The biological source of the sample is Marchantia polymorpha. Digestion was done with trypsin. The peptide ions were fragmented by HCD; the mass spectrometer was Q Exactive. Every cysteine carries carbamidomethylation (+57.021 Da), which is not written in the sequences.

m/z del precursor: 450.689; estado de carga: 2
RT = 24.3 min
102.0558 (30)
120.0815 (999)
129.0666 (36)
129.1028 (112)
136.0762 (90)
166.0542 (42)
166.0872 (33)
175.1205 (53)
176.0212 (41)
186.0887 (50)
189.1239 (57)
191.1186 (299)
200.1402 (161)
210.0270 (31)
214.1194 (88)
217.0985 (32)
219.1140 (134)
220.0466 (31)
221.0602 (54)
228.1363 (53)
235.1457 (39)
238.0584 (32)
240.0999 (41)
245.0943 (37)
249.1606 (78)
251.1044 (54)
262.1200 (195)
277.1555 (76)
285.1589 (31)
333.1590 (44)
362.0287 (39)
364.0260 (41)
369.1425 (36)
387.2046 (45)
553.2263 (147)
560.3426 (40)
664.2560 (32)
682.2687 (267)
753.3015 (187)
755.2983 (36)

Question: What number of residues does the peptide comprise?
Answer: The peptide is 7 residues long.

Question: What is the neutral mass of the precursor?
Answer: In daltons, 899.363, from (m/z − 1.00728) × 2.

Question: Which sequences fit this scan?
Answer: FAESCMR, probability 95%

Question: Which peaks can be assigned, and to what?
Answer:
175.12 y1
553.23 y4
682.27 y5
753.30 y6
219.11 b2
664.26 y5-H2O
191.12 a2
102.06 immonium E
120.08 immonium F

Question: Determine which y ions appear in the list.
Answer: y1, y4, y5 and y6.